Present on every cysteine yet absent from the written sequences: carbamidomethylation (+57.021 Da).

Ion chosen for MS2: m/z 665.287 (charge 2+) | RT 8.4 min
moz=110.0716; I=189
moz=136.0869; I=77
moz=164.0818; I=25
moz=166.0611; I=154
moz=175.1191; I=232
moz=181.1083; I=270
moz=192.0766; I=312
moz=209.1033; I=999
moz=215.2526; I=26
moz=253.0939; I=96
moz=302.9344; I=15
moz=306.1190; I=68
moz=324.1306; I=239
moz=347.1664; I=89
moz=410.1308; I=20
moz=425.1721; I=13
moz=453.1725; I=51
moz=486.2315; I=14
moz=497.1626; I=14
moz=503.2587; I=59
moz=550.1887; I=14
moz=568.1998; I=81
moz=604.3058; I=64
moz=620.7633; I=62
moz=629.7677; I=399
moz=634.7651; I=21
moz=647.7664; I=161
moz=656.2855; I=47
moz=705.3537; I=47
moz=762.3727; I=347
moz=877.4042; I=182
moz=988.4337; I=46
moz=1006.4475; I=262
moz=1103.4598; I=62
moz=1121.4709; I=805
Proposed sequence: AHDEN(+0.98)GTTGVGDR [99%]
Chemical formula: C51H80N18O24; Monoisotopic mass: 1328.5593 Da; Explained intensity: 85%; Backbone bonds with an ion: 10 of 12; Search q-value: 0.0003; From protein: Small ribosomal subunit protein uS17 (rpsQ, Q0RRR2); Taxon: Frankia alni; Measured neutral mass: 1328.559 Da; Order not fixed by the main ion series: G9-V10, G11-D12
Fragment assignments: 110.0716 imm. H, 175.1191 y1, 181.1083 a2, 209.1033 b2, 253.0939 int HD, 306.1190 b3-H2O, 324.1306 b3, 347.1664 y3, 453.1725 b4, 486.2315 y5-NH3, 497.1626 int HDEN(+0.98), 503.2587 y5, 550.1887 b5-H2O, 568.1998 b5, 604.3058 y6, 620.7633 y12-H2O++, 629.7677 y12++, 656.2855 precursor-H2O++, 705.3537 y7, 762.3727 y8, 877.4042 y9, 988.4337 y10-H2O, 1006.4475 y10, 1103.4598 y11-H2O, 1121.4709 y11

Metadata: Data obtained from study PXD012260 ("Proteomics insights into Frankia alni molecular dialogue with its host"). Sample origin: Frankia alni ACN14a. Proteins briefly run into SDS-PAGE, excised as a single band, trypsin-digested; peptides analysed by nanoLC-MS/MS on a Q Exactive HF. The protein sample was treated with trypsin for digestion.